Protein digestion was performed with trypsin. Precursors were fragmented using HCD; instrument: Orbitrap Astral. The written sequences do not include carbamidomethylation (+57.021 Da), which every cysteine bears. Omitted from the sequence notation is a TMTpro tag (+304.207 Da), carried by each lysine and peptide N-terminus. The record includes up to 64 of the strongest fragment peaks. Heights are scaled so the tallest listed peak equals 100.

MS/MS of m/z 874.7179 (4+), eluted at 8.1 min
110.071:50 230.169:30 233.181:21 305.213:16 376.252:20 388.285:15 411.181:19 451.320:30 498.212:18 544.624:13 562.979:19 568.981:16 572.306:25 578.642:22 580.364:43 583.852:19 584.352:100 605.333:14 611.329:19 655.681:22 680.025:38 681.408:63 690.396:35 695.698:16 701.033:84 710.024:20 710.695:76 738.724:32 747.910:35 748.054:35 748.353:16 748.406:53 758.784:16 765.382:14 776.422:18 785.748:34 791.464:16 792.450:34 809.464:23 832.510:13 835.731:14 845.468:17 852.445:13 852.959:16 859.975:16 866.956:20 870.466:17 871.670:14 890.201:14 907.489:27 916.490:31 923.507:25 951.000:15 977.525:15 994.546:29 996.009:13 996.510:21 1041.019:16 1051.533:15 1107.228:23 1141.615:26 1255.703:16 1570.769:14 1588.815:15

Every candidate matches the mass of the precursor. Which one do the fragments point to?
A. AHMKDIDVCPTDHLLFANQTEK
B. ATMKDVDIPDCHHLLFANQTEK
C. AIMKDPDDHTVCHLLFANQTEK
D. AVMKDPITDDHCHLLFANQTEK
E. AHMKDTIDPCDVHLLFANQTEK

It is C, AIMKDPDDHTVCHLLFANQTEK. Count of matched b and y ions: 11 for A, 11 for B, 18 for C, 13 for D and 12 for E.

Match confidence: 0.99
Peak assignments:
mz,ion
451.320,y1
580.364,y2
681.408,y3
809.464,y4
923.507,y5
994.546,y6
1141.615,y7
376.252,b1
584.352,b5^2
690.396,b7^2
747.910,b8^2
544.624,b9^3
866.956,b10^2
916.490,b11^2
611.329,b11^3
996.510,b12^2
748.054,b14^3
785.748,b15^3
791.464,y4-H2O
792.450,y4-NH3
977.525,y6-NH3
907.489,b11-H2O^2
870.466,precursor-NH3^4
411.181,internal CHL
498.212,internal HTVC
776.422,internal MKDP
110.071,Imm-H
305.213,tag ion
748.406,b8^2 13C